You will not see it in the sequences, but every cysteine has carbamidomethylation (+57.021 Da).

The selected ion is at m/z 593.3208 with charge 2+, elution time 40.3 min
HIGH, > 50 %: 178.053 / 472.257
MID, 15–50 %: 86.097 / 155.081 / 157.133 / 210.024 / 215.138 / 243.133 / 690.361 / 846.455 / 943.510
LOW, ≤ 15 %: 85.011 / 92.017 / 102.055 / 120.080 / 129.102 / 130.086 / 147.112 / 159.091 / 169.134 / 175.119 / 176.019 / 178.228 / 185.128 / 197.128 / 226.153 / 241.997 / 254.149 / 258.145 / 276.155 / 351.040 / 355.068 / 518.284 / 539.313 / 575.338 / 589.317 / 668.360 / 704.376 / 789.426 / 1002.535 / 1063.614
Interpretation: ELPGVTALEEK
ID confidence: almost certain
Elemental formula: C52H88N12O19
Calculated mass: 1184.6289 Da
Share of listed intensity explained: 61%
Bonds covered: 8 of 10
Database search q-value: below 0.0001
Protein: Phosphoglycerate kinase (pgk, A0A9R0NVD3)
Position in protein: 393-403
Neutral mass: 1184.627 Da
Assignments: {"y1": 147.112, "y2": 276.155, "y4": 518.284, "y5": 589.317, "y6": 690.361, "y7": 789.426, "y8": 846.455, "y9": 943.510, "y9²⁺": 472.257, "b2": 243.133, "b7": 668.360, "y1-H2O": 129.102, "y1-NH3": 130.086, "y2-H2O": 258.145, "a1": 102.055, "a2": 215.138, "int(PG)": 155.081, "int(AL-CO)": 157.133, "int(AL)": 185.128, "int(PGV)": 254.149, "int(PGVTAL)": 539.313, "imm. L/I": 86.097}

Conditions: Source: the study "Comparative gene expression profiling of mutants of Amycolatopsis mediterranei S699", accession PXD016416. Organism: Amycolatopsis mediterranei S699. Cells lysed in SDS/DTT buffer with heat-freeze cycles and bead beating, acetone/TCA precipitation, trypsin digestion (in-solution or in-gel), nanoLC C18 reversed-phase with data-dependent MS/MS on an Orbitrap. Recorded for this sample: material: cells. Digestion protease: trypsin. Recorded on Q Exactive.